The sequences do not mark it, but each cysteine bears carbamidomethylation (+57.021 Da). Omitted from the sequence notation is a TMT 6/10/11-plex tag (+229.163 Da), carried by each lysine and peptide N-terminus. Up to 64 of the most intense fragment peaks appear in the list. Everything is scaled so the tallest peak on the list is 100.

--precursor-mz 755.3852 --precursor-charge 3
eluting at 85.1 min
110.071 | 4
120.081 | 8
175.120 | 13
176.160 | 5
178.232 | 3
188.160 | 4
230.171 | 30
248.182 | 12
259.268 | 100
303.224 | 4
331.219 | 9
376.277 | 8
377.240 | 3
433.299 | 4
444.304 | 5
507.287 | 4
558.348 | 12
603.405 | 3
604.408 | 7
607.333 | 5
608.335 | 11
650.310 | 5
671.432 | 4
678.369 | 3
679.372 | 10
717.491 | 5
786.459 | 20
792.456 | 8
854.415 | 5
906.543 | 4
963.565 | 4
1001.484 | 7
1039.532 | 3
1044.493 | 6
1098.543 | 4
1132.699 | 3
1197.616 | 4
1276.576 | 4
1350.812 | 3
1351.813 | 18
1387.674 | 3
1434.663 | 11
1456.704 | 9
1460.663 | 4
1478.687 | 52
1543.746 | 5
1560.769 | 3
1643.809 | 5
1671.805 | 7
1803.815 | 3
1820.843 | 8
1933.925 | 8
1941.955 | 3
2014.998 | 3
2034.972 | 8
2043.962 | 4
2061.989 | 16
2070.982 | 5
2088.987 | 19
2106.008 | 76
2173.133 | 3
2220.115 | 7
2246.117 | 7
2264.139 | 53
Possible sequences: {"TINIDTGCVFGNQLTGFR + a sodium ion in place of a proton (+21.982 Da) (site open)": 0.40}
Observed mass: 2263.134 Da
Peaks accounted for: imm. F = 120.081; y1 = 175.120; tag ion = 230.171; a1 = 303.224; b1 = 331.219; b2 = 444.304; b3 = 558.348; b4 = 671.432; y9 = 1039.532; y13 = 1456.704; b12 = 1543.746; a13 = 1643.809; b13 = 1671.805; y16-NH3 = 1803.815; y16 = 1820.843; y17 = 1933.925; precursor = 2264.139

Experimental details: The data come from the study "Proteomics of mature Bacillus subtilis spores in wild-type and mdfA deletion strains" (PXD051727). Organism: Bacillus subtilis PY79. Conditions of this sample: strain: PY79; material: mature spores; extract: high pH reversed-phase peptide fraction; fraction: 7. Digestion protease: trypsin. Source instrument: Orbitrap Fusion.